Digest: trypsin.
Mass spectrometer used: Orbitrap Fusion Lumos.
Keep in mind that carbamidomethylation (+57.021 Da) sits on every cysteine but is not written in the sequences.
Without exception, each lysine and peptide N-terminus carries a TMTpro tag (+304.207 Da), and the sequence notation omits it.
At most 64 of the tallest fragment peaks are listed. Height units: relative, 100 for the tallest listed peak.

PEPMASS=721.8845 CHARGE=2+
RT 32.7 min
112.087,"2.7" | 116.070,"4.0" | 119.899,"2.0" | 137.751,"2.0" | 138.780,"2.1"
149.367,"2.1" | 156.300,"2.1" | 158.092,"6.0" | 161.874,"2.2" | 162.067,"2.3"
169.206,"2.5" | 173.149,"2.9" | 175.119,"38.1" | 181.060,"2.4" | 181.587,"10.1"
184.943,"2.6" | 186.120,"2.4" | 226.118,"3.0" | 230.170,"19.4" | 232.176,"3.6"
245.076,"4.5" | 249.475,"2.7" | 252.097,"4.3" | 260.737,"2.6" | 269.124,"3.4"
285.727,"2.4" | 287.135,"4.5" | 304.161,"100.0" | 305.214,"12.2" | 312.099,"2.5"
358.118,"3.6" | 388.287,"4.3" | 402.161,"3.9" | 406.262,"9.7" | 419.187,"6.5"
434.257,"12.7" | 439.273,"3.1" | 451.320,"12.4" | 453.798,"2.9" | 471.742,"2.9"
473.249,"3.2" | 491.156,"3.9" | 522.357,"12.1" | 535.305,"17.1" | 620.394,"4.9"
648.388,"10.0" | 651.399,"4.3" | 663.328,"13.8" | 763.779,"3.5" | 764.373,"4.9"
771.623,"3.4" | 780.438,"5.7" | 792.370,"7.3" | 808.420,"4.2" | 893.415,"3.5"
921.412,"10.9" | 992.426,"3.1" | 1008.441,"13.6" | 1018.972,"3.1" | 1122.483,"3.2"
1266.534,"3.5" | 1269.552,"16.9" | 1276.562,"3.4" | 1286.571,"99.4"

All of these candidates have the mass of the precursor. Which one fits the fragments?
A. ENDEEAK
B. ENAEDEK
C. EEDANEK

A

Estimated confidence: very likely
What each peak is: 451.320 y1 +K; 522.357 y2 +A; 651.399 y3 +E; 780.438 y4 +E; 434.257 b1 +E; 663.328 b3 +ND; 792.370 b4 +E; 921.412 b5 +E; 406.262 a1; 764.373 a4; 893.415 a5; 305.214 intact tag
Likely interfering peptide: ETICSQDER, 2+, precursor 721.35. Ions: 175.119 y1; 304.161 y2; 419.187 y3; 535.305 b2; 648.388 b3; 808.420 b4; 1008.441 y8